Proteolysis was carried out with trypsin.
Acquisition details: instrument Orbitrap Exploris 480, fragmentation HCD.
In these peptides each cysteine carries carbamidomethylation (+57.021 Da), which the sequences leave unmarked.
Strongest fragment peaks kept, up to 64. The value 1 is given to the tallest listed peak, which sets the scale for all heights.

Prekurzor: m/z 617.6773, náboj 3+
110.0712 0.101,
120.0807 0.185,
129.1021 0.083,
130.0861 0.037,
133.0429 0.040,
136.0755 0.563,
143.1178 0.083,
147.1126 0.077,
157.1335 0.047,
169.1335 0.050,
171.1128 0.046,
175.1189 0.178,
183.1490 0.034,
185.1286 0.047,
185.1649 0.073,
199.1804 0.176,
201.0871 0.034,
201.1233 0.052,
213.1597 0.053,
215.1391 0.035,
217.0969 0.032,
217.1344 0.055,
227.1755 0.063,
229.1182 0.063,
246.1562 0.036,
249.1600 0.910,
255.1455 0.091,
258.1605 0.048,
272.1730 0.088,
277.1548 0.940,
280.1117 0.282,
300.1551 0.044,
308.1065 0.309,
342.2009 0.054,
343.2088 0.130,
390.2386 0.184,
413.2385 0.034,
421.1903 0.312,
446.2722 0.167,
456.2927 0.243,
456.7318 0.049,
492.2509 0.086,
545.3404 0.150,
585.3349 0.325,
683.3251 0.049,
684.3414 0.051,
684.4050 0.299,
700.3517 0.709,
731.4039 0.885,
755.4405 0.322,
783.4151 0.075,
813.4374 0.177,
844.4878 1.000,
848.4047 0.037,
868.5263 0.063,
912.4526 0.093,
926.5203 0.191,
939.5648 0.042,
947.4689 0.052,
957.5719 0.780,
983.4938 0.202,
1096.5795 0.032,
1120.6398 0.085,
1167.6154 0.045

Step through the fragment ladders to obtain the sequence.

Precursor m/z = 617.6773, charge = 3+, neutral mass = 1850.010 Da.

The y series is read from the C-terminus and starts from water plus a proton (19.018):
y1 175.1189: +156.1011 = R
y2 272.1730: +97.0541 = P
y3 343.2088: +71.0358 = A
y4 456.2927: +113.0839 = L/I
y5 585.3349: +129.0422 = E
y6 684.4050: +99.0701 = V
y7 755.4405: +71.0355 = A
y8 868.5263: +113.0858 = L/I
y9 939.5648: +71.0385 = A
Gap between the last y ion and the whole peptide (MH+): 911.45 = unidentified residues

b series | from N-terminus | start H+ (1.007):
b(n) 684.3414: +683.3341 = unidentified residues
b(n) 783.4151: +99.0737 = V
b(n) 912.4526: +129.0375 = E
b(n) 983.4938: +71.0412 = A
b(n) 1096.5795: +113.0857 = L/I
b(n) 1167.6154: +71.0359 = A

What the steps support is [gap 683.3341]VEALAVELAPR; they leave the rest open. Read L as L or I.

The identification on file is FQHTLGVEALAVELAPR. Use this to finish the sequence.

683.3341: FQHTLG, 683.339 by calculation
The whole peptide comes to 1850.005 Da, against 1850.010 measured.

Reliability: 99%
Identified fragments: 175.1189 (y1) | 272.1730 (y2) | 343.2088 (y3) | 456.2927 (y4) | 585.3349 (y5) | 684.4050 (y6) | 755.4405 (y7) | 868.5263 (y8) | 939.5648 (y9) | 684.3414 (b6) | 783.4151 (b7) | 912.4526 (b8) | 456.7318 (b8(2+)) | 983.4938 (b9) | 492.2509 (b9(2+)) | 1096.5795 (b10) | 1167.6154 (b11) | 255.1455 (y2-NH3) | 300.1551 (internal VEA) | 342.2009 (internal VEL) | 413.2385 (internal VEAL) | 110.0712 (Imm-H) | 120.0807 (Imm-F)